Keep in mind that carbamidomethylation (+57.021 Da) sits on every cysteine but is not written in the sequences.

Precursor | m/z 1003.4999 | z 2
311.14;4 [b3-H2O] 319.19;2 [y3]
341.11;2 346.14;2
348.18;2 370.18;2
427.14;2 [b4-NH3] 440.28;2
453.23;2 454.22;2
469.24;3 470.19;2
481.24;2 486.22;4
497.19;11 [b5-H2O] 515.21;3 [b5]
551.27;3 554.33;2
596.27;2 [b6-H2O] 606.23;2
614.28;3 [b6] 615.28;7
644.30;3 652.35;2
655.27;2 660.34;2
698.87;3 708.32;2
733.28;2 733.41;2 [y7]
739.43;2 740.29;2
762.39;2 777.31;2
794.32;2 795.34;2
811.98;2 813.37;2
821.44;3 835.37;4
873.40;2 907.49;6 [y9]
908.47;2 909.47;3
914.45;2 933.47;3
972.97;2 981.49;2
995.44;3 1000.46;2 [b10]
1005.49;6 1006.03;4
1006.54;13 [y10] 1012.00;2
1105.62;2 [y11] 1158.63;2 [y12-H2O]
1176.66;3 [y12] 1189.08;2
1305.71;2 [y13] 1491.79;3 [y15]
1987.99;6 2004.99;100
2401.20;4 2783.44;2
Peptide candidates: {"EQAN[Deamidated]AVSEAVVSSVN[Deamidated]TVATK": "85%", "EQ[Deamidated]ANAVSEAVVSSVN[Deamidated]TVATK": "5%"}
PTMs: deamidation on N4 and deamidation on N15
Calculated monoisotopic mass: 2004.9851 Da
Mass error: +0.1 ppm
Cleavages seen: 9 of 19
Protein: Gamma-synuclein (SNCG, O76070)
Residues: 61-80
Residues the ladder does not order: E1-A5, V14-V17, A18-K20

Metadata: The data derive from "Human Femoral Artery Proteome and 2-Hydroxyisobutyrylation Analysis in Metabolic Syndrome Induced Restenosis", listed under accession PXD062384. The sample comes from Homo sapiens. The peptides result from digestion with trypsin. The instrument was timsTOF Pro. These are deconvoluted peaks, so an ion of higher charge, the precursor included, can appear at its 1+ m/z.